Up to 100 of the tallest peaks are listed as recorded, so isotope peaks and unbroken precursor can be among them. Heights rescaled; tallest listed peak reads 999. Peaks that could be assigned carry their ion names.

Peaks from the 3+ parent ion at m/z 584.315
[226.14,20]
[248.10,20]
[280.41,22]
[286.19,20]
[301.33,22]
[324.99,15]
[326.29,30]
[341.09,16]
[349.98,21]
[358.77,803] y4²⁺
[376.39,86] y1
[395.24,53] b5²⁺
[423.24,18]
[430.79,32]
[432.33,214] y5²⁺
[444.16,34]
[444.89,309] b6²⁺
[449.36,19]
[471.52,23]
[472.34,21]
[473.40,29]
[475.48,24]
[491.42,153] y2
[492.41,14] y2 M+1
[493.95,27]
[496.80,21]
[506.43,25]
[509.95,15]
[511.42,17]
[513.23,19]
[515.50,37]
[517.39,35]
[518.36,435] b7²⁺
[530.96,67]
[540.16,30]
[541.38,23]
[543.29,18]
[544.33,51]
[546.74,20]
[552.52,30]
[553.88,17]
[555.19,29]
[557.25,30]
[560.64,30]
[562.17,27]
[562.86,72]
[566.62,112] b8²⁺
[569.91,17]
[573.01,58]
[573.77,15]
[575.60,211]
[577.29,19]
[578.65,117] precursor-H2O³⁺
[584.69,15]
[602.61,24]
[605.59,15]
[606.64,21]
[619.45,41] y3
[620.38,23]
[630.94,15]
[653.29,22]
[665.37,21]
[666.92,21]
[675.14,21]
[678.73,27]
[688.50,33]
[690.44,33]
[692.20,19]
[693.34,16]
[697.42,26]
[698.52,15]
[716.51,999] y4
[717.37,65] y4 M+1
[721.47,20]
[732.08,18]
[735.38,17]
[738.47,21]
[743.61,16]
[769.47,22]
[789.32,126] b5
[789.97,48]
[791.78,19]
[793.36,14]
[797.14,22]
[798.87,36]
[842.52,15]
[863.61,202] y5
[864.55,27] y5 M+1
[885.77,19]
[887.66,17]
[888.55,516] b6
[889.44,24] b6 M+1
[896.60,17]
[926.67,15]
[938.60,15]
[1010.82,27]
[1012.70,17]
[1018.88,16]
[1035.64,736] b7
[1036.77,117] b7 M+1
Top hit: (tmt)-NTETNVFPQDK(tmt) [firm, 99%]
PTMs: a TMT 6/10/11-plex tag on the N-terminus and a TMT 6/10/11-plex tag on K11
Formula: C71[13C]8H125N17[15N]2O25
Bonds covered: 6 of 10
Source protein: Leukemia inhibitory factor receptor (Lifr, P42703)
Location: 244-254
Taxon: Mus musculus

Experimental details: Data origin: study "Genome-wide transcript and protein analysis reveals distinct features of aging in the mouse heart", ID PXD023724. Biological source: Mus musculus. Sample conditions: strain: Diversity Outbred; material: heart; mixed in run: 10 mice of ages 6, 12 and 18 months, both sexes. The proteins had been digested by trypsin. Instrument = Orbitrap Fusion; fragmentation = CID. The fragment scans are low resolution (about ±0.5 m/z).